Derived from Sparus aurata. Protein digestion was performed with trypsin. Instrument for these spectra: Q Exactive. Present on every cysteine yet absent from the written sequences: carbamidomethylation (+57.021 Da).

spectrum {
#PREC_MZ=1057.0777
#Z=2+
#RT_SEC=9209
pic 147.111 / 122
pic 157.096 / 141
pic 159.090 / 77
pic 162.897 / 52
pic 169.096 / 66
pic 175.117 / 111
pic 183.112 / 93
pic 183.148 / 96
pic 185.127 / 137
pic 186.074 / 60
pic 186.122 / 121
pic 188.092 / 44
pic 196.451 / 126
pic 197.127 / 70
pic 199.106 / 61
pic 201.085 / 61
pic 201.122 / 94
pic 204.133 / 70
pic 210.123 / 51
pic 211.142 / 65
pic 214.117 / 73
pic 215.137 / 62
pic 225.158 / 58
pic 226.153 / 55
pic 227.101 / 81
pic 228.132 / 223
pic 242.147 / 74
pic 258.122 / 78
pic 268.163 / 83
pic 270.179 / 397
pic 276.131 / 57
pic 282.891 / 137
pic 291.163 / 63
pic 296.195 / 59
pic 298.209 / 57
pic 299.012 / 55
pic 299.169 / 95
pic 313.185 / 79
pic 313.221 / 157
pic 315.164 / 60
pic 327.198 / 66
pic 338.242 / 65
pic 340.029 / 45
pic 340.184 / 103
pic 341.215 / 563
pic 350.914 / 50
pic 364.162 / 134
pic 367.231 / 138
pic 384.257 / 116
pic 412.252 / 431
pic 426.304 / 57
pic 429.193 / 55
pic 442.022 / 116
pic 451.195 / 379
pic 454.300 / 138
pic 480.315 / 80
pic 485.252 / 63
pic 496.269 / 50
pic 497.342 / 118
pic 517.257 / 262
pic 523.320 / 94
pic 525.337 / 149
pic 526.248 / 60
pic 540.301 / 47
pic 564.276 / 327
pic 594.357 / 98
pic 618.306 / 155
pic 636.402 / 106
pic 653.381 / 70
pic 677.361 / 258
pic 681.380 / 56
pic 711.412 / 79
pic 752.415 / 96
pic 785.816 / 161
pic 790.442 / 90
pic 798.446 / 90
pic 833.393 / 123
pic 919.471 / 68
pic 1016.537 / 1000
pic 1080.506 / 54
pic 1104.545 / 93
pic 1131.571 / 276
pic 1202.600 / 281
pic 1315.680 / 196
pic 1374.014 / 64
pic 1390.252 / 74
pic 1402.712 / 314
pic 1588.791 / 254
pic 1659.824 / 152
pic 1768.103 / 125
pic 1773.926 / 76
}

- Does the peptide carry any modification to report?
  No modification to report.

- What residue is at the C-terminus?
  K (lysine).

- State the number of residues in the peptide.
  Residue count: 20.

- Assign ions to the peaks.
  {"y1 +K": 147.111, "y2 +G": 204.133, "y3 +C": 364.162, "y4 +S": 451.195, "y5 +L": 564.276, "y6 +L": 677.361, "y7 +L": 790.442, "y9 +PE": 1016.537, "y10 +D": 1131.571, "y11 +A": 1202.600, "y12 +L": 1315.680, "y13 +S": 1402.712, "y14 +W": 1588.791, "y15 +A": 1659.824, "b2 +GV": 157.096, "b3 +L": 270.179, "b4 +A": 341.215, "b5 +I": 454.300, "b6 +A": 525.337, "b7 +W": 711.412, "b8 +S": 798.446, "y2-H2O": 186.122, "a4": 313.221, "a5": 426.304, "a6": 497.342, "internal-SL-H2O": 183.112, "internal-LA": 185.127, "internal-PE-CO": 199.106, "internal-SL": 201.122, "internal-PE": 227.101, "internal-AW": 258.122, "internal-LAI": 298.209, "internal-PEL": 340.184, "internal-PELLLS": 653.381, "W immonium": 159.090}

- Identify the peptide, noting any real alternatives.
  GVLAIAWSLADPELLLSCGK
Reliability: fairly high
Close rivals: nothing close

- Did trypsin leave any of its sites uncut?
  The peptide contains none.

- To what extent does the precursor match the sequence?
  Expected m/z 1057.0717; deviation +5.6 ppm.

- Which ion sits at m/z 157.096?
  m/z 157.096, ion b2, the first 2 residues (GV), charge 1+.